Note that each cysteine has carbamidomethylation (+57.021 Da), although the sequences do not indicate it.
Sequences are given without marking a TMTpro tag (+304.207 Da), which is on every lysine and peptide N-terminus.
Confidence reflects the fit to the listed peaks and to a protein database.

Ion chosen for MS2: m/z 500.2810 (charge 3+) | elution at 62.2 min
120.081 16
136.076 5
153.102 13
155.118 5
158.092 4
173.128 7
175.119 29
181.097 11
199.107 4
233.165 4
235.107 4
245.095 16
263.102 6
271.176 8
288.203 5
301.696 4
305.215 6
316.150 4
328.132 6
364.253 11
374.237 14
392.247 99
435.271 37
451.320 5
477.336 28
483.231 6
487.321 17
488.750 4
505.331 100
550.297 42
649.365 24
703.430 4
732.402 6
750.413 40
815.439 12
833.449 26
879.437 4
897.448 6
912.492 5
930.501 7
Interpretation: SIPM[+15.9949]TVDFIR 99%
Mods: oxidation on M4; Elemental formula: C61[13C]7H112N14[15N]2O19S; Mass error: +1.7 ppm; Matched intensity: 84%; Bond coverage: 9 of 9; Species: Homo sapiens; Observed mass: 1497.821 Da; Residues the ladder does not order: none
Peak labels: 120.081 (imm. F) | 158.092 (y(1)-NH3) | 175.119 (y(1)) | 235.107 (internal DF-CO) | 245.095 (internal PM[+15.9949]) | 263.102 (internal DF) | 271.176 (y(2)-NH3) | 288.203 (y(2)) | 305.215 (whole tag) | 316.150 (internal TVD) | 364.253 (a(1)) | 392.247 (b(1)) | 435.271 (y(3)) | 477.336 (a(2)) | 487.321 (b(2)-H2O) | 488.750 (y(8)-H2O^2) | 505.331 (b(2)) | 550.297 (y(4)) | 649.365 (y(5)) | 732.402 (y(6)-H2O) | 750.413 (y(6)) | 833.449 (y(7)-CH4SO) | 879.437 (y(7)-H2O) | 897.448 (y(7)) | 930.501 (y(8)-CH4SO)

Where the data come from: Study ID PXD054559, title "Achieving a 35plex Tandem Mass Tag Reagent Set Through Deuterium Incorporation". Species of origin: Homo sapiens. Recorded for this sample: material: cells. Proteins were digested with trypsin. Fragmentation = HCD.